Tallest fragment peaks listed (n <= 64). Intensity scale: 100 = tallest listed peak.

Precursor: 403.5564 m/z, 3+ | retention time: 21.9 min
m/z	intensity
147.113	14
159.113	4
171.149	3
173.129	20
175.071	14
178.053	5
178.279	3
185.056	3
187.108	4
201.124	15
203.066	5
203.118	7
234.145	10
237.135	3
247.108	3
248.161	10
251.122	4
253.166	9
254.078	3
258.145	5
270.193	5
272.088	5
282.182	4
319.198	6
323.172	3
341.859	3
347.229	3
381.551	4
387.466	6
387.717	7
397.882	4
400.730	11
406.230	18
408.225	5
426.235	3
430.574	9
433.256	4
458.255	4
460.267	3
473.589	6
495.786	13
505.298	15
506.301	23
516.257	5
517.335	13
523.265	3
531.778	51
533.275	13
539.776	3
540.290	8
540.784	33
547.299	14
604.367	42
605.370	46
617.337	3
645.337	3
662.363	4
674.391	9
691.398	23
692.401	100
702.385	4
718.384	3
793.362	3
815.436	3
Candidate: LRYNPRFDK
ID confidence: very high
Runners-up: n/a
Modified residues: none; Formula: C55H85N17O14; Calculated mass: 1207.6462 Da; Measured neutral mass: 1207.647 Da; Order not shown by the fragments: L1-R2, P5-R6, F7-D8
Annotation:
y1 147.113
y5 662.363
b2 270.193
b3 433.256
b4 547.299
b6++ 400.730
b8++ 531.778
y5-NH3 645.337
y5-NH3++ 323.172
y8-NH3++ 539.776
b2-NH3 253.166
b8-NH3++ 523.265
parent-NH3+++ 397.882

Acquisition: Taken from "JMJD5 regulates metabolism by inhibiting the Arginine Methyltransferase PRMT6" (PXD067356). The study covers Homo sapiens and Mus musculus. Conditions of this sample: genotype: JMJD5 catalytically dead mutant. Digest: trypsin. Instrument used: Orbitrap Fusion Lumos. Fragmentation used: HCD.